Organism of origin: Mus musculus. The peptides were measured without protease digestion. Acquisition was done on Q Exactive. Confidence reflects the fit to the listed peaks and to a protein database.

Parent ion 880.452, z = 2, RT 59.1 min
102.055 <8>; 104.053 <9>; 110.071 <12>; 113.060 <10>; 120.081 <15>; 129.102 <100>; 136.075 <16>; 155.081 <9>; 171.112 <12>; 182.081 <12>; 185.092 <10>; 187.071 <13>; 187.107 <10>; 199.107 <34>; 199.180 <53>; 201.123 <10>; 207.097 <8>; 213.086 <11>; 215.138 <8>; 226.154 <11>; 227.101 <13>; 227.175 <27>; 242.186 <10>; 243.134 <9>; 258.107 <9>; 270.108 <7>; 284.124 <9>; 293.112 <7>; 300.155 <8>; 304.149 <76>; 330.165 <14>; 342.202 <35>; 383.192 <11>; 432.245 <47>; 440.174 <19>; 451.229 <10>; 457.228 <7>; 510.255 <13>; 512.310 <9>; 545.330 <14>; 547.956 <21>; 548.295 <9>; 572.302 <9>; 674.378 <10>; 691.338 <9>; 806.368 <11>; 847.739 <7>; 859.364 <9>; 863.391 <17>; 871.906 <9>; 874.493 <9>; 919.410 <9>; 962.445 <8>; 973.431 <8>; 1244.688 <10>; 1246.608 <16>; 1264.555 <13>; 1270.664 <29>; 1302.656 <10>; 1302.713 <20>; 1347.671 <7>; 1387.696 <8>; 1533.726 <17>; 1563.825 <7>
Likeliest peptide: ILDATDQESLELKPTS
Conf.: very strong, 99%
Bonds covered: 10 of 15
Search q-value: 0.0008
Precursor neutral mass: 1758.889 Da
Order taken from the database: D6-E8, S9-L10, T15-S16
Annotated peaks: 102.055 is immonium E | 199.180 is a2 | 207.097 is y2 | 227.175 is b2 | 300.155 is internal-LDA | 304.149 is y3 | 330.165 is internal-ESL | 342.202 is b3 | 432.245 is y4 | 545.330 is y5 | 674.378 is y6 | 874.493 is y8 | 1246.608 is y11 | 1347.671 is y12 | 1533.726 is y14